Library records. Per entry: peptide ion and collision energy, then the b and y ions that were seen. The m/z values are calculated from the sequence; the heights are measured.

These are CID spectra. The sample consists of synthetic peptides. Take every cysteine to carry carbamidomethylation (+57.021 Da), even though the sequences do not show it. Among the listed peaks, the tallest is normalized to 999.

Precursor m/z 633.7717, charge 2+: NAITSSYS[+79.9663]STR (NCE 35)
186.087 / 40 [b2]
276.167 / 30 [y2]
299.171 / 480 [b3]
363.199 / 60 [y3]
390.650 / 10 [y6++]
400.219 / 140 [b4]
434.166 / 10 [y7++]
484.690 / 30 [y8++]
487.251 / 50 [b5]
530.197 / 120 [y4]
541.232 / 170 [y9++]
574.283 / 50 [b6]
576.750 / 180 [y10++]
693.260 / 130 [y5]
737.346 / 20 [b7]
780.292 / 160 [y6]
867.324 / 330 [y7]
968.372 / 999 [y8]
1081.456 / 200 [y9]
1092.425 / 10 [b10]

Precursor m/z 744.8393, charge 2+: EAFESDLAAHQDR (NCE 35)
290.146 / 65 [y2]
348.155 / 39 [b3]
349.172 / 13 [y6++]
405.714 / 52 [y7++]
418.204 / 260 [y3]
463.228 / 39 [y8++]
477.198 / 39 [b4]
506.744 / 234 [y9++]
536.241 / 13 [b10++]
555.263 / 791 [y4]
564.230 / 39 [b5]
571.265 / 169 [y10++]
600.270 / 26 [b11++]
626.300 / 999 [y5]
644.799 / 688 [y11++]
657.784 / 26 [b12++]
679.257 / 117 [b6]
680.318 / 221 [y12++]
697.338 / 843 [y6]
792.341 / 104 [b7]
810.422 / 571 [y7]
863.378 / 130 [b8]
925.449 / 311 [y8]
934.415 / 130 [b9]
1012.481 / 882 [y9]
1071.474 / 169 [b10]
1141.523 / 350 [y10]
1199.533 / 78 [b11]
1288.592 / 52 [y11]
1314.560 / 298 [b12]

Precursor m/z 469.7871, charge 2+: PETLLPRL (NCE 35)
227.103 / 535 [b2]
288.203 / 28 [y2]
328.150 / 267 [b3]
356.739 / 84 [y6++]
385.256 / 788 [y3]
404.240 / 267 [b7++]
421.261 / 98 [y7++]
441.234 / 380 [b4]
498.340 / 380 [y4]
554.318 / 183 [b5]
611.424 / 366 [y5]
712.472 / 999 [y6]
807.472 / 42 [b7]
841.514 / 155 [y7]

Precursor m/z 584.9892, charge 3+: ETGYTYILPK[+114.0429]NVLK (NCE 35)
231.098 / 10 [b2]
260.197 / 20 [y2]
288.119 / 10 [b3]
358.227 / 30 [y5++]
359.265 / 20 [y3]
406.753 / 999 [y6++]
451.182 / 20 [b4]
463.295 / 979 [y7++]
473.308 / 30 [y4]
519.837 / 100 [y8++]
552.230 / 60 [b5]
601.369 / 240 [y9++]
651.893 / 509 [y10++]
715.293 / 40 [b6]
733.424 / 70 [y11++]
747.385 / 30 [b12++]
761.935 / 310 [y12++]
803.927 / 20 [b13++]
812.499 / 100 [y6]
828.377 / 50 [b7]
925.583 / 60 [y7]
941.461 / 20 [b8]